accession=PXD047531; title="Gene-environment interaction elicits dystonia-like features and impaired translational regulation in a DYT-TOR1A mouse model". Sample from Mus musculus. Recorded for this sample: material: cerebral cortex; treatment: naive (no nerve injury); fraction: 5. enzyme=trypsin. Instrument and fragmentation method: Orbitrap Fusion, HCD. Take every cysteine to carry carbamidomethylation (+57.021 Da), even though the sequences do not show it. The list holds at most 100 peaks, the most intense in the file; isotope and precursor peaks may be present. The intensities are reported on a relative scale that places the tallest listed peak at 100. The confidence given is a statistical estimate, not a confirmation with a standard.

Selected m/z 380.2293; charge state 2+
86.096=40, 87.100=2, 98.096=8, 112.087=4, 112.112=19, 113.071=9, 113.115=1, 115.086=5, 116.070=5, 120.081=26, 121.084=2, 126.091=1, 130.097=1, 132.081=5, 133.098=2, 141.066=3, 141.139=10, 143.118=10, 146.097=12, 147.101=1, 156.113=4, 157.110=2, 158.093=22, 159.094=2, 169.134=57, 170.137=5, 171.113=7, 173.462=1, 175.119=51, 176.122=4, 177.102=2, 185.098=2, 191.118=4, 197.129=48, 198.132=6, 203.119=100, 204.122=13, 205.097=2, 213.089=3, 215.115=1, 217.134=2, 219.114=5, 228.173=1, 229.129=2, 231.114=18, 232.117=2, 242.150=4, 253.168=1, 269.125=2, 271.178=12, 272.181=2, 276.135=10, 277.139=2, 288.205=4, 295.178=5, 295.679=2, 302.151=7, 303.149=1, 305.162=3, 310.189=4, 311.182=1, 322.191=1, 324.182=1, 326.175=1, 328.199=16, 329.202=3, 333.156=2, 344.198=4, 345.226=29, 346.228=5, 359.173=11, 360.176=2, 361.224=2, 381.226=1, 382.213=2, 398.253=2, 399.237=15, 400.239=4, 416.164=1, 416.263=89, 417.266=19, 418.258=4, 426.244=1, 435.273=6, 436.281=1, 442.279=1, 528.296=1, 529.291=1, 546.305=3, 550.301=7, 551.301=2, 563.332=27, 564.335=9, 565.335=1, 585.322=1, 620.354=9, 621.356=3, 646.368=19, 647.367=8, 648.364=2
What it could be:
1. [Delta:H(2)C(2)]-LGFAGLR	90%
Intensity explained: 65%
Backbone bonds with an ion: 6 of 6
Protein: Chronophin (Pdxp, P60487)
Residues the ladder does not order: none
Ion assignments: y1 (175.119), y2 (288.205), y3 (345.226), y4 (416.263), y5 (563.332), y6 (620.354), b2 (197.129), b3 (344.198), y1-18 (157.110), y1-17 (158.093), y2-17 (271.178), y3-17 (328.199), y4-18 (398.253), y4-17 (399.237), y5-17 (546.305), a1 (112.112), a2 (169.134), GL-28 internal (143.118), GL internal (171.113), GF-28 internal (177.102), FA-28 internal (191.118), GF internal (205.097), FA internal (219.114), AGL internal (242.150), GFA internal (276.135), GFAG internal (333.156), imm L/I (86.096), imm R-17 (112.087), imm F (120.081), imm L/I iso1 (87.100), a1 iso1 (113.115), imm F iso1 (121.084), y1-17 iso1 (159.094), a2 iso1 (170.137), y1 iso1 (176.122), b2 iso1 (198.132), y2-17 iso1 (272.181), GFA internal iso1 (277.139), y3-17 iso1 (329.202), y3 iso1 (346.228), y4-17 iso1 (400.239), y4 iso1 (417.266), y5 iso1 (564.335), y5 iso2 (565.335), y6 iso1 (621.356)